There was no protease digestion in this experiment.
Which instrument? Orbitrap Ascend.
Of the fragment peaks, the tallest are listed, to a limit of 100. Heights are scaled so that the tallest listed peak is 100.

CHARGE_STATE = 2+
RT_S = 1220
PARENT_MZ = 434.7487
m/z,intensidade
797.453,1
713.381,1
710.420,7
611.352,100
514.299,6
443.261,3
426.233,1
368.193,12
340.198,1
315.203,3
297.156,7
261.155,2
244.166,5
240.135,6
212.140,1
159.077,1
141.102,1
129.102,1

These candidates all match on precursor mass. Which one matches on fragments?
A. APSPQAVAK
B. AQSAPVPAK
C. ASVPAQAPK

C
The b and y ion matches total 1 for A, 2 for B and 9 for C.

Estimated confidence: almost certain, 99%
Labelled peaks:
611.35: y6
368.19: internal PAQA
297.16: internal PAQ
710.42: y7
240.14: b3-H2O
514.30: y5
244.17: y2
315.20: y3
443.26: y4
159.08: b2
797.45: y8
129.10: y1-H2O
426.23: b5